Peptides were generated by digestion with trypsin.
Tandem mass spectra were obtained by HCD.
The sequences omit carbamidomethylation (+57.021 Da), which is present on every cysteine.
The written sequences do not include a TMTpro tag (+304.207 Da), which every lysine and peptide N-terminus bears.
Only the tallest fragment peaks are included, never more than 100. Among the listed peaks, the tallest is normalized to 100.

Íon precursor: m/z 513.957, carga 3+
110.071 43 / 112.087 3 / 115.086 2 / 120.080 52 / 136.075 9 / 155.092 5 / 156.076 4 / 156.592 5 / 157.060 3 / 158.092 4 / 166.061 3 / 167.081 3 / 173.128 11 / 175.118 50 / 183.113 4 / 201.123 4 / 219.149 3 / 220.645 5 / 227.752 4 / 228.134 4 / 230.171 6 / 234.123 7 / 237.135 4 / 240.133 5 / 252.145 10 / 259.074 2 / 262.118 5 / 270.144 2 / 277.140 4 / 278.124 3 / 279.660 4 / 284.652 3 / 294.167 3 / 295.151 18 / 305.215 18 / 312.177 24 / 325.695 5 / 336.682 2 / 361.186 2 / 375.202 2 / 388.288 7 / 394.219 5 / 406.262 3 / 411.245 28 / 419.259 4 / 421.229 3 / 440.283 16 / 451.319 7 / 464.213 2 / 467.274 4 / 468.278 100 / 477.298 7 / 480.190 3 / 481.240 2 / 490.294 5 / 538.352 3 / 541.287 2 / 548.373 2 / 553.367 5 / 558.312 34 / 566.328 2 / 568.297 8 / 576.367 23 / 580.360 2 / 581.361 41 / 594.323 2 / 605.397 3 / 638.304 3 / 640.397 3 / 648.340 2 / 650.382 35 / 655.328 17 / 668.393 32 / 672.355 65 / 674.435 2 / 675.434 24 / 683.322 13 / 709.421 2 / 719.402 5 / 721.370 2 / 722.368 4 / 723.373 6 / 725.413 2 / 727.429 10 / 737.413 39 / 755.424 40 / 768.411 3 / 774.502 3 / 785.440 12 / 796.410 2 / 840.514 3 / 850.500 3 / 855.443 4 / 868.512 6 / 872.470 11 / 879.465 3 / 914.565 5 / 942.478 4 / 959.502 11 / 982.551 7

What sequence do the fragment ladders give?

The 3+ precursor ion, m/z 513.957, has neutral mass 1538.849 Da.

Stepping through the y ions from the C-terminus, beginning from water plus a proton (19.018):
y1 175.118: +156.100 = R
y2 312.177: +137.059 = H
y3 411.245: +99.068 = V
y4 558.312: +147.067 = F
y5 672.355: +114.043 = N
y6 785.440: +113.085 = L/I
y7 872.470: +87.030 = S
y8 959.502: +87.032 = S
Last y ion to whole peptide (MH+): 580.35 = tentatively L/I + Y, after taking off the terminal +304.21, order unknown

The b series goes from the N-terminus, and its starting value is a proton (1.007):
b1 468.278: +467.271 = Y with the terminal +304.21
b2 581.361: +113.083 = L/I
b3 668.393: +87.032 = S
b4 755.424: +87.031 = S
b5 868.512: +113.088 = L/I
b6 982.551: +114.039 = N

YLSSLNFVHR, calculated mass 1538.853 Da, is the peptide that was matched. The steps do not tell L from I, so the letters chosen there are not shown by the ladders.

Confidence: confident, 99%
Ions assigned:
imm H 110.071
imm R-NH3 112.087
imm F 120.080
imm Y 136.075
y2++ 156.592
y1-NH3 158.092
internal-LS-CO 173.128
y1 175.118
internal-LS-H2O 183.113
internal-LS 201.123
internal-LN 228.134
internal-NF-CO 234.123
internal-VH 237.135
internal-NF 262.118
y4++ 279.660
y2-H2O 294.167
y2-NH3 295.151
cleaved tag 305.215
y2 312.177
y5++ 336.682
internal-NFV 361.186
internal-LNF 375.202
y3-NH3 394.219
y3 411.245
a1 440.283
b1 468.278
y4-NH3 541.287
a2 553.367
y4 558.312
b2 581.361
a3 640.397
b3-H2O 650.382
y5-NH3 655.328
b3 668.393
y5 672.355
a4 727.429
b4-H2O 737.413
b4 755.424
y6-NH3 768.411
y6 785.440
a5 840.514
b5-H2O 850.500
y7-NH3 855.443
b5 868.512
y7 872.470
y8-NH3 942.478
y8 959.502
b6 982.551